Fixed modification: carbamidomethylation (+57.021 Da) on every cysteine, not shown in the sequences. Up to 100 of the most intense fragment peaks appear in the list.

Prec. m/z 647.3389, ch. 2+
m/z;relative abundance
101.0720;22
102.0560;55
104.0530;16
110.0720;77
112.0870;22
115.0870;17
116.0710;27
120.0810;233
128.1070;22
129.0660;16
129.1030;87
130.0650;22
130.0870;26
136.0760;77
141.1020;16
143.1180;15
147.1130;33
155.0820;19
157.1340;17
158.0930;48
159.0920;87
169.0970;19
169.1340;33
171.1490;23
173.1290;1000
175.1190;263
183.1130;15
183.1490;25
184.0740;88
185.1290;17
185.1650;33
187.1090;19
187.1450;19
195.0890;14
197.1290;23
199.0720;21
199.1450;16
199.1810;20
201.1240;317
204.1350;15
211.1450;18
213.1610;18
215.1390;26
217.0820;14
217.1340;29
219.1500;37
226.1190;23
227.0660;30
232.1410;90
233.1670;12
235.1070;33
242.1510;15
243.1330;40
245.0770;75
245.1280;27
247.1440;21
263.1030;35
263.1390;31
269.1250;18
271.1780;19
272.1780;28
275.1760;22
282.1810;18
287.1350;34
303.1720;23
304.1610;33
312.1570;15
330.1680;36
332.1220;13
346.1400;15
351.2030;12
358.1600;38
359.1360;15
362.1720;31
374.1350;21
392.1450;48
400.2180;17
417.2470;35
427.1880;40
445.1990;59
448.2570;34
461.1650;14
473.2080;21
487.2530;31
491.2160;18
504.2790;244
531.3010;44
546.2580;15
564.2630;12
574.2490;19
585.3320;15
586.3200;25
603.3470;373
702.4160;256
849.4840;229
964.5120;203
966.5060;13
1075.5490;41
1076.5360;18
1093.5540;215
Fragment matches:
102.0560,immonium E
112.0870,immonium R-NH3
120.0810,immonium F
158.0930,y1-NH3
169.0970,int(VS-H2O)
171.1490,int(VV-CO)
173.1290,a2
175.1190,y1
183.1130,b2-H2O
187.1090,int(VS)
199.1450,int(VV)
201.1240,b2
215.1390,int(LE-CO)
217.0820,int(ED-CO)
219.1500,int(FV-CO)
227.0660,int(ED-H2O)
235.1070,int(DF-CO)
243.1330,int(LE)
245.0770,int(ED)
247.1440,int(FV)
263.1030,int(DF)
287.1350,y2-NH3
304.1610,y2
312.1570,b3-H2O
330.1680,b3
358.1600,int(LED)
362.1720,int(DFV)
374.1350,int(EDF-H2O)
392.1450,int(EDF)
400.2180,y3-NH3
417.2470,y3
427.1880,b4-H2O
487.2530,y4-NH3
491.2160,int(EDFV)
504.2790,y4
574.2490,b5-H2O
585.3320,y5-H2O
586.3200,y5-NH3
603.3470,y5
702.4160,y6
849.4840,y7
964.5120,y8
1075.5490,y9-H2O
1076.5360,y9-NH3
1093.5540,y9
Top hit: SLEDFVVSLQ(+0.98)R (prob. 99%)
Formula: C57H92N14O20
Precursor error: +1.6 ppm
Bond coverage: 9 of 10
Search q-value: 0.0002
Protein match: Plasma membrane ATPase (pma-1, P07038)
Position in protein: 901-911
Organism: Neurospora crassa
Observed mass: 1292.663 Da
Order not fixed by the main ion series: S1-L2

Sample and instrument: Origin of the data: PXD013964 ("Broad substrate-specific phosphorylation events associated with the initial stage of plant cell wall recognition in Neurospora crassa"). Biological source: Neurospora crassa. Experimental condition: strain: FGSC 2489; genotype: wild type; medium: Vogel's salts, pre-grown on 2% sucrose; treatment: D-galacturonic acid + L-rhamnose; dose: 1 mM each; time: 2 minute. The digesting enzyme was trypsin. Recorded on Q Exactive.